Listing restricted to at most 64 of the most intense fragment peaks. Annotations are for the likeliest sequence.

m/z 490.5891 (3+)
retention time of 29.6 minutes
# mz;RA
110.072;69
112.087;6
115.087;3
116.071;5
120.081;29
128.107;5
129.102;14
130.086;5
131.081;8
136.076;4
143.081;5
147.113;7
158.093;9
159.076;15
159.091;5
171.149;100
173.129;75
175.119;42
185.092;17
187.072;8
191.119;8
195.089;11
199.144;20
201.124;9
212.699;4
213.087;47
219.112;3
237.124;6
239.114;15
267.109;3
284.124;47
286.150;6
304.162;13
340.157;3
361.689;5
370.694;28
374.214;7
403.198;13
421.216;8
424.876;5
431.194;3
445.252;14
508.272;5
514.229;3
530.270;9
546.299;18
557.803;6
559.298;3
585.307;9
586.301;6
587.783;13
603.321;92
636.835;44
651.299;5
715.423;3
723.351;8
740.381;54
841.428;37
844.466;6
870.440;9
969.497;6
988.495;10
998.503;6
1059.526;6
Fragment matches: y1 +R = 175.12 | y3 +AQ = 374.21 | y4 +A = 445.25 | y5 +T = 546.30 | y6 +G = 603.32 | y7 +H = 740.38 | y7++ = 370.69 | y8 +T = 841.43 | y8++ = 421.22 | y9 +F = 988.50 | y10 +A = 1059.53 | y10++ = 530.27 | y11++ +D = 587.78 | b2 +VV = 199.14 | y1-NH3 = 158.09 | y2-NH3 = 286.15 | y6-H2O = 585.31 | y7-NH3 = 723.35 | y7-H2O++ = 361.69 | a2 = 171.15 | internal AA-CO = 115.09 | internal GT-CO = 131.08 | internal AA = 143.08 | internal GT = 159.08 | internal PD-CO = 185.09 | internal DA = 187.07 | internal AF-CO = 191.12 | internal HG = 195.09 | internal PD = 213.09 | internal AF = 219.11 | internal TH = 239.11 | internal PDA = 284.12 | internal PDAF = 431.19 | H immonium = 110.07 | R-NH3 immonium = 112.09 | F immonium = 120.08
Call: VVPDAFTHGTAAQR (confidence 99%)
PTMs: none
Chemical formula: C64H100N20O20
Backbone bonds with an ion: 11 of 13
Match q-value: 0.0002
Precursor neutral mass: 1468.745 Da
Residues whose order the peaks leave open: A12-Q13

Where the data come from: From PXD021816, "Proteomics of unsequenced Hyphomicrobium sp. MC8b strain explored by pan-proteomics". Sample species: Hyphomicrobium sp. MC8b. Sample conditions: strain: MC8b; material: cells; medium: mineral minimal medium; time: exponential phase; genome: PRJEB40967. The digesting enzyme was trypsin. Instrument used: Q Exactive HF.